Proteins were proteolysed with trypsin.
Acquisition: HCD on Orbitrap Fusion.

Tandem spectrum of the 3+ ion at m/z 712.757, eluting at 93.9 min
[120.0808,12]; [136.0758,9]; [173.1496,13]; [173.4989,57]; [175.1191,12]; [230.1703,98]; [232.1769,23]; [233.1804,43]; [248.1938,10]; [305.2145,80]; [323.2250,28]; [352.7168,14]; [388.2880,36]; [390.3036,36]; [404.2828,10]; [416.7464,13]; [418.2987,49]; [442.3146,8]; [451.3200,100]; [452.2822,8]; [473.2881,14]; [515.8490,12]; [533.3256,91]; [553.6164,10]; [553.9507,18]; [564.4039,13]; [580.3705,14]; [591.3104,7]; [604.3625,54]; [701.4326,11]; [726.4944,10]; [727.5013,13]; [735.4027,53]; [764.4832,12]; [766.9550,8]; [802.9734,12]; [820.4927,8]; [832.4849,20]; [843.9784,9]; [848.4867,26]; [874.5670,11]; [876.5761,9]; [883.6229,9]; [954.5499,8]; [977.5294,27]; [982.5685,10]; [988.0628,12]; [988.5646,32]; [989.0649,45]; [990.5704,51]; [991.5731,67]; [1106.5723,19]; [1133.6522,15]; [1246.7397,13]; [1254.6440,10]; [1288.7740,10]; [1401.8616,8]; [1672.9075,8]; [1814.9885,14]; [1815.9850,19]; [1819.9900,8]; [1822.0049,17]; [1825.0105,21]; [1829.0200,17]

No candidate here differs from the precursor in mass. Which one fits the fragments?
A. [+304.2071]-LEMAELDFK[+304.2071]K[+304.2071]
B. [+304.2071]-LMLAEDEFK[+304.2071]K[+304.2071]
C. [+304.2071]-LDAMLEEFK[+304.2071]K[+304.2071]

Answer: C

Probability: 99%
Peak labels: y1 at 451.3200, y2 at 883.6229, y2^2 at 442.3146, y3^2 at 515.8490, y4^2 at 580.3705, y5 at 1288.7740, y6 at 1401.8616, y6^2 at 701.4326, y7^2 at 766.9550, b1 at 418.2987, b2 at 533.3256, b3 at 604.3625, b4 at 735.4027, b5 at 848.4867, b6 at 977.5294, b7 at 1106.5723, a1 at 390.3036, a5 at 820.4927, imm(F) at 120.0808, whole tag at 305.2145